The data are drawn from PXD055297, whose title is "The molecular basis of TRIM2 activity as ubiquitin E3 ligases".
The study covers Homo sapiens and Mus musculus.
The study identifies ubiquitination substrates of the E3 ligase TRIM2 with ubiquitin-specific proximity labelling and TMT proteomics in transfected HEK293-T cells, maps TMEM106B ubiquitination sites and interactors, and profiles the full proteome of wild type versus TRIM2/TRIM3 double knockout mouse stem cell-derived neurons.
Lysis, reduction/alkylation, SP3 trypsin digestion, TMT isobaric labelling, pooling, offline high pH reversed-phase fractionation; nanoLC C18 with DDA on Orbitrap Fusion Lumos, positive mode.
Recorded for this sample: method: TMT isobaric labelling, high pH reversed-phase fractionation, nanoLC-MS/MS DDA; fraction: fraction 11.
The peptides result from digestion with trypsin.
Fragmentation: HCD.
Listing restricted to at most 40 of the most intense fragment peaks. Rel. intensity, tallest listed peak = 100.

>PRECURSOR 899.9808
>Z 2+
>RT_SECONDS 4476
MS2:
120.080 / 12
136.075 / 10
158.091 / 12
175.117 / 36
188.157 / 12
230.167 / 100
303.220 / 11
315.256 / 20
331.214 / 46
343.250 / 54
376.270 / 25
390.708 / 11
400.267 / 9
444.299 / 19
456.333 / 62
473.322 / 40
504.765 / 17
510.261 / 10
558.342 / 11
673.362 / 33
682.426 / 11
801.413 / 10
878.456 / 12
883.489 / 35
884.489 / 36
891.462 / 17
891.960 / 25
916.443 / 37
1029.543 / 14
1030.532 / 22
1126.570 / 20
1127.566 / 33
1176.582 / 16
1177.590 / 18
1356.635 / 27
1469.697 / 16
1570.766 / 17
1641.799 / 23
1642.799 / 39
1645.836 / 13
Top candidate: (tmt)-TINDQDLFLYTAR
Match confidence: firm
Mods: a TMT 6/10/11-plex tag on the N-terminus
Formula: C78[13C]4H128N19[15N]O25
Mass error: +0.4 ppm
Share of listed intensity explained: 53%
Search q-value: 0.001
Neutral mass: 1797.947 Da
Order not fixed by the main ion series: Y10-A12
Assigned peaks:
- y1+, 175.12
- y4+, 510.26
- y7+, 883.49
- y9+, 1126.57
- b1+, 331.21
- b2+, 444.30
- b3+, 558.34
- b4+, 673.36
- b5+, 801.41
- b6+, 916.44
- b7+, 1029.54
- b8+, 1176.58
- y1-NH3+, 158.09
- a1+, 303.22
- prec-NH3++, 891.46
- imm(F), 120.08
- imm(Y), 136.08
- intact tag, 230.17
- y7+ M+1, 884.49
- prec-NH3++ M+1, 891.96
- b8+ M+1, 1177.59